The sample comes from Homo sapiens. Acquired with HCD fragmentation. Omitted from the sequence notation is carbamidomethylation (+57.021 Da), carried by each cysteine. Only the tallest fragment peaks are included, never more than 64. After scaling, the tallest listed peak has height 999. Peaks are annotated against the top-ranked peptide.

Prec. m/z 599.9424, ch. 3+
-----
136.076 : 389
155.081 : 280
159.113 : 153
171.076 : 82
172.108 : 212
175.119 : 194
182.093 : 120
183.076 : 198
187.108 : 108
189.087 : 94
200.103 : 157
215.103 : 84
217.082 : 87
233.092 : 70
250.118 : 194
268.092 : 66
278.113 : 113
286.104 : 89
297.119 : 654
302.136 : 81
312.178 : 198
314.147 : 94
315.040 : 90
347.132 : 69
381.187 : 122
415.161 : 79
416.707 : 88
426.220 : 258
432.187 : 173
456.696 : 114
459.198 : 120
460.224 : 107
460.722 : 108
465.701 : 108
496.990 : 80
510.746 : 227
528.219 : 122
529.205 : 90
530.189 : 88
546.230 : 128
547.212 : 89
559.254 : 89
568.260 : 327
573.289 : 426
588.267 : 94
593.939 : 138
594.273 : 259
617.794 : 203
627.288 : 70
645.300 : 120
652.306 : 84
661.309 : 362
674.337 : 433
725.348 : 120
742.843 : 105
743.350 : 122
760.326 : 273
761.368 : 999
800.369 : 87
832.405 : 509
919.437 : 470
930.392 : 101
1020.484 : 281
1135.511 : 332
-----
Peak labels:
ion	m/z
y1	175.119
y2	312.178
y3	426.220
y4	573.289
y5	674.337
y6	761.368
y6++	381.187
y7	832.405
y7++	416.707
y8	919.437
y8++	460.224
y9	1020.484
y9++	510.746
y10	1135.511
y10++	568.260
y11++	617.794
y12++	661.309
y13++	742.843
y6-H2O	743.350
y10-H2O++	559.254
y12-H2O++	652.306
p-H2O+++	593.939
p-NH3+++	594.273
SV-CO internal	159.113
TS-H2O internal	171.076
SV internal	187.108
TS internal	189.087
VD internal	215.103
DT internal	217.082
SVD internal	302.136
immonium Y	136.076
y8++ isotope	460.722
ID: [Carbamyl]-NRYSVDTSASTFNHR (0.90)
Modifications: carbamylation on the N-terminus | Elemental formula: C74H112N26O27 | Calculated monoisotopic mass: 1796.8190 Da | Precursor error: -7.6 ppm | Intensity explained: 63% | Bonds covered: 13 of 14 | Source protein: Sex comb on midleg-like protein 4 (SCML4, Q8N228) | Protein positions: 244-258